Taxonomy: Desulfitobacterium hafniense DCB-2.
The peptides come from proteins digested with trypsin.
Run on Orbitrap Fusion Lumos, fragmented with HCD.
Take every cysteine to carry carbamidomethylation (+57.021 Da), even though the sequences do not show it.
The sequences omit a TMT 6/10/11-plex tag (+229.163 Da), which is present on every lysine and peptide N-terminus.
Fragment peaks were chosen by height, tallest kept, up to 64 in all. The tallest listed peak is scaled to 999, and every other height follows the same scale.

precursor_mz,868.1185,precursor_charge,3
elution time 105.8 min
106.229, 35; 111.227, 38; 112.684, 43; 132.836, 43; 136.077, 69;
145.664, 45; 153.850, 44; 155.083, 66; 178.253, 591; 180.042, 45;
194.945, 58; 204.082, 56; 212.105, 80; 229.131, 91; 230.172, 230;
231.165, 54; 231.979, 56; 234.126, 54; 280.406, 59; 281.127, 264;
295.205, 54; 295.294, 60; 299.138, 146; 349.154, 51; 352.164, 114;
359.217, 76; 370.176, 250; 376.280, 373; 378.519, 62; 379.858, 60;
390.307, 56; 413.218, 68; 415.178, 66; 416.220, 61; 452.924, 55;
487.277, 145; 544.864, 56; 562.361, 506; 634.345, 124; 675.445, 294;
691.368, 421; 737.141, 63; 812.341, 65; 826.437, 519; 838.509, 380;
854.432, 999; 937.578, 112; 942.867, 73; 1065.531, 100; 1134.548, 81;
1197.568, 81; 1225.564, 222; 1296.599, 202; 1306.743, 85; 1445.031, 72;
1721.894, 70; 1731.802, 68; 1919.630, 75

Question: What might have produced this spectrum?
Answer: {"EQFGYPGGCAPSNAVYLWK": "very high, 99%"}

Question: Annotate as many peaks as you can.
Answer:
Imm-Y: 136.077
internal PG: 155.083
internal PGG: 212.105
cleaved tag: 230.172
internal PSN-H2O: 281.127
internal PSN: 299.138
b1: 359.217
internal APSN: 370.176
y1: 376.280
b2: 487.277
y2: 562.361
b3: 634.345
y3: 675.445
b4: 691.368
y13^2: 826.437
y4: 838.509
b5: 854.432
y5: 937.578
b8: 1065.531
a9: 1197.568
b9: 1225.564
b10: 1296.599
y9: 1306.743

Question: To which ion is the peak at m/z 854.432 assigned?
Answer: For m/z 854.432, the assignment is b5: the first 5 residues (EQFGY), charge 1+.

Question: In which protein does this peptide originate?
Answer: [methyl-Co(III) glycine betaine-specific corrinoid protein]--tetrahydrofolate methyltransferase (mtgA, Q24SP6), residues 215 to 233.